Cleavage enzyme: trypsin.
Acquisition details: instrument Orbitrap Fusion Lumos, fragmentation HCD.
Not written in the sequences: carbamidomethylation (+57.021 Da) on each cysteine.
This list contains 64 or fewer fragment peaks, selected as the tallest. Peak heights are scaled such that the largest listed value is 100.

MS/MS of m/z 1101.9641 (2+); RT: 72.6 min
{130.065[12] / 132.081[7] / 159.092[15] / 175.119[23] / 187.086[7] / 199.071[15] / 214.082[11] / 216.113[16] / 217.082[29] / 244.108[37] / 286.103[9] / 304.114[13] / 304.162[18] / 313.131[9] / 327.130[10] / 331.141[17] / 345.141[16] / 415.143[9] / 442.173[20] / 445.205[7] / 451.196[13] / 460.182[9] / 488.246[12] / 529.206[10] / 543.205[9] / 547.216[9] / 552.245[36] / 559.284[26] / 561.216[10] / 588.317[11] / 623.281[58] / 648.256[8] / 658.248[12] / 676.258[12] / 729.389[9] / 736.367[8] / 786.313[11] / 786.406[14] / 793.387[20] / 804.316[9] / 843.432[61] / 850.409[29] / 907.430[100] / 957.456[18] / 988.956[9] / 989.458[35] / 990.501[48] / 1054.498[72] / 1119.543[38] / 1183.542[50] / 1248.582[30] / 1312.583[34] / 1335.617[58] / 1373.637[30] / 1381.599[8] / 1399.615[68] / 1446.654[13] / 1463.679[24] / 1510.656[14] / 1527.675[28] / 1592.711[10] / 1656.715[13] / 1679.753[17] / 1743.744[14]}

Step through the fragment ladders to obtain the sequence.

The 2+ precursor ion, m/z 1101.9641, has neutral mass 2201.914 Da.

y series from the C-terminal end, starting value H2O + H+ (19.018):
y1 175.119: +156.101 = R
y2 304.162: +129.043 = E
y3 451.196: +147.034 = M(+15.99)
y4 552.245: +101.049 = T
y5 623.281: +71.036 = A
y6 736.367: +113.086 = L/I
y7 793.387: +57.020 = G
y8 850.409: +57.022 = G
y9 907.430: +57.021 = G
y10 1054.498: +147.068 = F
y11 1183.542: +129.044 = E
y12 1312.583: +129.041 = E
y13 1399.615: +87.032 = S
y14 1527.675: +128.060 = Q
y15 1656.715: +129.040 = E
y16 1743.744: +87.029 = S
What is left from the last y ion to MH+: 459.18 = residues not identified by this step

b ions, from the N-terminus, starting at a proton (1.007):
b2 244.108: +243.101 = possibly D + Q, or E + N, or G + W
b3 331.141: +87.033 = S
b4 460.182: +129.041 = E
b5 547.216: +87.034 = S
b6 676.258: +129.042 = E
b7 804.316: +128.058 = Q

Combined: (243.101 Da)SESEQSEEFGGGLATM(ox)ER. These steps give only the mass of each gap. Each L may be isoleucine.

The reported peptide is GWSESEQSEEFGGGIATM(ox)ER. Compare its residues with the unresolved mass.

The gap of 243.101 is GW, calculated 243.101.
Calculated mass 2201.917 Da; observed 2201.914 Da.

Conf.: 99%
Matched peaks: 159.09: imm(W) | 175.12: y1 | 199.07: internal-SE-H2O | 216.11: a2 | 217.08: internal-SE | 244.11: b2 | 286.10: internal-SES-H2O | 304.11: internal-SES | 304.16: y2 | 313.13: b3-H2O | 327.13: internal-SEQ-H2O | 331.14: b3 | 345.14: internal-SEQ | 442.17: b4-H2O | 451.20: y3 | 460.18: b4 | 488.25: y4-CH4SO | 529.21: b5-H2O | 547.22: b5 | 552.25: y4 | 559.28: y5-CH4SO | 623.28: y5 | 658.25: b6-H2O | 676.26: b6 | 729.39: y7-CH4SO | 736.37: y6 | 786.31: b7-H2O | 786.41: y8-CH4SO | 793.39: y7 | 804.32: b7 | 843.43: y9-CH4SO | 850.41: y8 | 907.43: y9 | 990.50: y10-CH4SO | 1054.50: y10 | 1119.54: y11-CH4SO | 1183.54: y11 | 1248.58: y12-CH4SO | 1312.58: y12 | 1335.62: y13-CH4SO | 1381.60: y13-H2O | 1399.62: y13 | 1463.68: y14-CH4SO | 1510.66: y14-NH3 | 1527.68: y14 | 1592.71: y15-CH4SO | 1656.72: y15 | 1679.75: y16-CH4SO | 1743.74: y16